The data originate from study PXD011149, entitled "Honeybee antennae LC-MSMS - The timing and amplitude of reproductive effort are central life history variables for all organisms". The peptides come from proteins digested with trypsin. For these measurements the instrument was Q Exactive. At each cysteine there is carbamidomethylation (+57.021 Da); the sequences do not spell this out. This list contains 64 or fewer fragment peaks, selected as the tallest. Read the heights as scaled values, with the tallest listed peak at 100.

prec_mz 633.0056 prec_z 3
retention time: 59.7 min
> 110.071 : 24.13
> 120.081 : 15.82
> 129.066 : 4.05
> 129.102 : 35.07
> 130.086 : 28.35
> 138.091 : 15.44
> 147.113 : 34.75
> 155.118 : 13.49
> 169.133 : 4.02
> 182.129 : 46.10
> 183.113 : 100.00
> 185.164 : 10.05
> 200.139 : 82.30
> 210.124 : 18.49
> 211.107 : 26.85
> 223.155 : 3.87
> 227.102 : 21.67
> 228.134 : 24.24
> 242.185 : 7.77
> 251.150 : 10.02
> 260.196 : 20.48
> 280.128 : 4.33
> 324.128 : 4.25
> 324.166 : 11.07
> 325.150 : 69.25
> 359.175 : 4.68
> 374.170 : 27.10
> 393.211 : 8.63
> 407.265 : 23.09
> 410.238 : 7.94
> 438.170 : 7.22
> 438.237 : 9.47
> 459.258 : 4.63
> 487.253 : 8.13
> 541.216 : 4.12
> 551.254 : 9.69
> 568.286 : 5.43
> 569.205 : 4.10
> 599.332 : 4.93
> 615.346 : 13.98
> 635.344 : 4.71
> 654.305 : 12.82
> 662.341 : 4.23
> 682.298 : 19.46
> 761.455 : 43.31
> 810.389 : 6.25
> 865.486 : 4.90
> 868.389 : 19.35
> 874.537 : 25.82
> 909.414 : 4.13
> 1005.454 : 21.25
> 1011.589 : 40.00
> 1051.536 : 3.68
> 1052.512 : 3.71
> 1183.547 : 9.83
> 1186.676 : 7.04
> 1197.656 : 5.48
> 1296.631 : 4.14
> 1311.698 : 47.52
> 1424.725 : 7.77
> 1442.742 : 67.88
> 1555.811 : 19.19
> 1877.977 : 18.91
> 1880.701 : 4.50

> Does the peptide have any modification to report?
Modifications to report: none.

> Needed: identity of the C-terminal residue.
Residue: lysine (K).

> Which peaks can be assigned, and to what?
147.113 -> y1 +K, 260.196 -> y2 +L, 407.265 -> y3 +F, 761.455 -> y6 +KPE, 874.537 -> y7 +L, 1011.589 -> y8 +H, 1197.656 -> y10 +GE, 599.332 -> y10^2+, 1311.698 -> y11 +N, 1442.742 -> y12 +M, 1555.811 -> y13 +L, 228.134 -> b2 +QV, 129.102 -> y1-H2O, 130.086 -> y1-NH3, 242.185 -> y2-H2O, 615.346 -> y5-H2O, 1424.725 -> y12-H2O, 210.124 -> b2-H2O, 211.107 -> b2-NH3, 324.166 -> b3-H2O, 325.150 -> b3-NH3, 438.237 -> b4-NH3, 568.286 -> b5-H2O, 868.389 -> b8-H2O, 1005.454 -> b9-H2O, 810.389 -> b14-H2O^2+, 200.139 -> a2, 223.155 -> internal-HL-CO, 227.102 -> internal-PE, 251.150 -> internal-HL, 324.128 -> internal-GEH, 359.175 -> internal-NLM, 374.170 -> internal-PEF, 438.170 -> internal-NGEH, 487.253 -> internal-PEFL, 110.071 -> H immonium, 120.081 -> F immonium

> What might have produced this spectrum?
{"QVNLMNGEHLKPEFLK": "near certain"}

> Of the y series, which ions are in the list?
y1, y2, y3, y6, y7, y8, y10, y11, y12 and y13.

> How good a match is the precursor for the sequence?
The calculated value is m/z 633.0049, and the resulting error is +1.2 ppm.

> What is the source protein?
Glutathione S-transferase D1 isoform X1 (409490, A0A7M7GUY7), residues 55 to 70.

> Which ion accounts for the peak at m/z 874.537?
The identity of the m/z 874.537 peak is y7: the last 7 residues (LKPEFLK), charge 1+.